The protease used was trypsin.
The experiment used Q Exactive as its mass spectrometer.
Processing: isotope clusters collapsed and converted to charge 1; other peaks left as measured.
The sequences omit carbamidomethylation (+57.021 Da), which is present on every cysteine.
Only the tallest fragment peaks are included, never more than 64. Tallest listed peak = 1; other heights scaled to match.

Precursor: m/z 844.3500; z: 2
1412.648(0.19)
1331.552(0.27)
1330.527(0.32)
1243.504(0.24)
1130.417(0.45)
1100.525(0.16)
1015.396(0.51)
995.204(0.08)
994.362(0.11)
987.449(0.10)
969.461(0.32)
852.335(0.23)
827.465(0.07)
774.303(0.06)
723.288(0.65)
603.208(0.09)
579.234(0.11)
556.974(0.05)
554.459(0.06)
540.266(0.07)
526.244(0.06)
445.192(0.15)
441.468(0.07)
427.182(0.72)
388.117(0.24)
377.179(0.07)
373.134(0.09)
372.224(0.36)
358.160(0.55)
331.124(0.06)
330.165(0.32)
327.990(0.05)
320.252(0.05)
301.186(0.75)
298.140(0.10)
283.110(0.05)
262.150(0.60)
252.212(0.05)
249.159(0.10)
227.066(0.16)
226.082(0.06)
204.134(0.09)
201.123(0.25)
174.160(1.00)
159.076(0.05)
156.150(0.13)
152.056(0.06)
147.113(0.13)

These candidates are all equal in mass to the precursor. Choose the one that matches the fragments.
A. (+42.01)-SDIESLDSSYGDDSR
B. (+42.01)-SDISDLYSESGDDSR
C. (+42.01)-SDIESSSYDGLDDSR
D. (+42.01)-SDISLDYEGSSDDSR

D - (+42.01)-SDISLDYEGSSDDSR.

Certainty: very strong, 99%
Assignments:
262.150	y2
377.179	y3
579.234	y5
723.288	y7
852.335	y8
1015.396	y9
1130.417	y10
1243.504	y11
1330.527	y12
358.160	b3
445.192	b4
227.066	b2-18
427.182	b4-18
540.266	b5-18
330.165	a3
201.123	int IS